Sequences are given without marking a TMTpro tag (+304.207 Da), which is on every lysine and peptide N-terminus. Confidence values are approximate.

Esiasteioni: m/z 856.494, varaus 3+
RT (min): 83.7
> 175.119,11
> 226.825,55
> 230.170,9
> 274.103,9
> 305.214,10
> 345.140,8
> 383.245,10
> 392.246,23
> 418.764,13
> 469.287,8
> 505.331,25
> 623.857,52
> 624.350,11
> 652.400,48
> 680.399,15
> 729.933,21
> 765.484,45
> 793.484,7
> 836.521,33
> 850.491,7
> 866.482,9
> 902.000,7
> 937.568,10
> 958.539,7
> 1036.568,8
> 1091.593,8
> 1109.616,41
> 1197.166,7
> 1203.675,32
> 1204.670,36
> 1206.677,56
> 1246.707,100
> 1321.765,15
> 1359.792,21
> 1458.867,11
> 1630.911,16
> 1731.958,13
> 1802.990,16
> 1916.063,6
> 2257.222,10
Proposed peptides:
* SLFLATGDVLPLNEKGER, probability 99%
Monoisotopic mass: 2566.4616 Da
Intensity explained: 70%
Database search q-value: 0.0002
Stretches of unproven order: G7-D8, P11-L12, N13-E14, K15-E17
Labelled peaks:
m/z 175.119: y(1)
m/z 793.484: y(4)
m/z 1036.568: y(6)
m/z 1246.707: y(8)
m/z 623.857: y(8)^2+
m/z 1359.792: y(9)
m/z 680.399: y(9)^2+
m/z 1458.867: y(10)
m/z 729.933: y(10)^2+
m/z 1630.911: y(12)
m/z 1731.958: y(13)
m/z 866.482: y(13)^2+
m/z 1802.990: y(14)
m/z 902.000: y(14)^2+
m/z 1916.063: y(15)
m/z 958.539: y(15)^2+
m/z 392.246: b(1)
m/z 505.331: b(2)
m/z 652.400: b(3)
m/z 765.484: b(4)
m/z 836.521: b(5)
m/z 937.568: b(6)
m/z 1109.616: b(8)
m/z 1321.765: b(10)
m/z 850.491: parent-H2O^3+
m/z 274.103: int(TGD)
m/z 345.140: int(ATGD)
m/z 305.214: intact tag

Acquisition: Enzymatic digestion was performed using trypsin. The instrument used was Orbitrap Fusion Lumos.